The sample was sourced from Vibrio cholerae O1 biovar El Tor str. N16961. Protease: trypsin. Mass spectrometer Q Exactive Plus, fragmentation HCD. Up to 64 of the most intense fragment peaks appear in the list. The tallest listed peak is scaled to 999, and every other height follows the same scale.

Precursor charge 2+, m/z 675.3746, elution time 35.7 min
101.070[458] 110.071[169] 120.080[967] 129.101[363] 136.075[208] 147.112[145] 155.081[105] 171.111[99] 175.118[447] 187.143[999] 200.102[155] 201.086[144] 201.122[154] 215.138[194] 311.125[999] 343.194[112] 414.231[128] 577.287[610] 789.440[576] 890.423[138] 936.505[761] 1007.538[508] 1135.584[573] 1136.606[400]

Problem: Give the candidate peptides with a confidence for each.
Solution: TIQAFLVSSVER
ID confidence: 0.99
Other candidates: -

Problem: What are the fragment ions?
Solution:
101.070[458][Imm-Q] 110.071[169][n/a] 120.080[967][Imm-F] 129.101[363][n/a] 136.075[208][n/a] 147.112[145][n/a] 155.081[105][n/a] 171.111[99][n/a] 175.118[447][y1] 187.143[999][a2] 200.102[155][int(QA)] 201.086[144][n/a] 201.122[154][n/a] 215.138[194][b2] 311.125[999][n/a] 343.194[112][b3] 414.231[128][b4] 577.287[610][y5] 789.440[576][y7] 890.423[138][n/a] 936.505[761][y8] 1007.538[508][y9] 1135.584[573][n/a] 1136.606[400][n/a]

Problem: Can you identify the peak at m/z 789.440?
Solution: The ion at m/z 789.440 is y7, corresponding to the last 7 residues (LVSSVER), charge 1+.

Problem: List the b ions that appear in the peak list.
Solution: b2, b3 and b4.